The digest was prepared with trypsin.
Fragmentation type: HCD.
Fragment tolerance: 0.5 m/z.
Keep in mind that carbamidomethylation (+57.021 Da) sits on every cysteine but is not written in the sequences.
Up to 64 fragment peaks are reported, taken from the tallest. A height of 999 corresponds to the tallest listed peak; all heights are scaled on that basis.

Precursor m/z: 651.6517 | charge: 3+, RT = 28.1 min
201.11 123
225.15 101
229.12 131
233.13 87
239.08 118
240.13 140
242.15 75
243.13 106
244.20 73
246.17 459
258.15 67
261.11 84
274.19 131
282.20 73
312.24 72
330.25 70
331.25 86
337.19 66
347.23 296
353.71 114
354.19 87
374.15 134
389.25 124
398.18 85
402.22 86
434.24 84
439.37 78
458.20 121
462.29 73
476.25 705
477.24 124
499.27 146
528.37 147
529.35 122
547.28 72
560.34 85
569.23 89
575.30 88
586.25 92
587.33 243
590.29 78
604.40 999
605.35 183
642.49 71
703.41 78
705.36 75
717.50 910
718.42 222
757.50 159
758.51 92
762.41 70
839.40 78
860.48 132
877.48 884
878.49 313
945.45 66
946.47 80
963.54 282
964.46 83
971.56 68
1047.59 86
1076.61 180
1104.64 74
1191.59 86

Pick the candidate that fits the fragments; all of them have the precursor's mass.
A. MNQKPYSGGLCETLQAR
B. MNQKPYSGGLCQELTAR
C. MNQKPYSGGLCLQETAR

Answer C: MNQKPYSGGLCLQETAR. Looking at matched b and y ions, we get 12 for A, 12 for B and 15 for C.

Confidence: 99%
Ions assigned: 604.40 y5 | 717.50 y6 | 877.48 y7 | 476.25 y4 | 246.17 y2 or b2 | 878.49 y7 13C | 347.23 y3 | 963.54 b9 | 587.33 y5-NH3 or y11-H2O(2+) | 718.42 y6 13C | 605.35 y5 13C | 1076.61 b10 | 374.15 b3 | 860.48 y7-NH3 | 229.12 b2-NH3 or y2-NH3 | 477.24 y4 13C | 458.20 y4-H2O | 1047.59 y9 | 1191.59 y11 | 964.46 b9 13C | 946.47 b9-NH3 | 439.37 y7(2+) | 1104.64 y10 | 330.25 y3-NH3 | 762.41 b6 | 945.45 b9-H2O